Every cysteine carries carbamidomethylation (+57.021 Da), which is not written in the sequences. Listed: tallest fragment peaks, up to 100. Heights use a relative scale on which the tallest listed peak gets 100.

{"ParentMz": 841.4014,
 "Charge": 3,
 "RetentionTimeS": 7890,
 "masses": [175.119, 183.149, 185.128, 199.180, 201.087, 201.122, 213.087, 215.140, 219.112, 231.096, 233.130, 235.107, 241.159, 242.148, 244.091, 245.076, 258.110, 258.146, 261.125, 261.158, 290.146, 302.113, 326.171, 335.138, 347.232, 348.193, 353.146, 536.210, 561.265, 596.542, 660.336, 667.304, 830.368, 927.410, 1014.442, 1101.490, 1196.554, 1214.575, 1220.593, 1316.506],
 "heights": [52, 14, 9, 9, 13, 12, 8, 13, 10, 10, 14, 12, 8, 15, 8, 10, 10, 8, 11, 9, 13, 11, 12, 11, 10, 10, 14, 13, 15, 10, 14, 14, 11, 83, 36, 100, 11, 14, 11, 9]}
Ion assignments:
175.119 → y1
290.146 → y2
667.304 → y5
830.368 → y6
1014.442 → y8
1101.490 → y9
1214.575 → y10
219.112 → b2
561.265 → b5
660.336 → b6
1196.554 → y10-H2O
201.122 → internal LS
213.087 → internal TE-H2O
231.096 → internal TE
233.130 → internal PY-CO
235.107 → internal SF
244.091 → internal DQ
245.076 → internal ED
261.125 → internal PY
302.113 → internal WD
536.210 → internal SFWD
Match: FADQVVSFWDLLSSPYFTEDR (99%)
Modifications: none
Chemical formula: C118H164N26O36
Mass error: +0.9 ppm
Share of listed intensity explained: 59%
Bond coverage: 10 of 20
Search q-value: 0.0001
Protein match: Epiplakin (EPPK1, P58107)
Location: 1789-1809
Taxon: Homo sapiens
Measured neutral mass: 2521.182 Da
Stretches of unproven order: F1-A2, D3-V5, S7-L11, S14-P15, F17-E19

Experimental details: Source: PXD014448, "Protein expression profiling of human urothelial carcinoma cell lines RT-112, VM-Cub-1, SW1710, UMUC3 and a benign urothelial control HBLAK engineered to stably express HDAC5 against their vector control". Species: Homo sapiens. Experimental condition: strain: RT-112; material: cultured cells; genotype: HDAC5 overexpression (lentiviral); health: urothelial carcinoma; medium: DMEM GlutaMAX with 10% fetal calf serum. Proteins were digested with trypsin. Acquired on Q Exactive with HCD.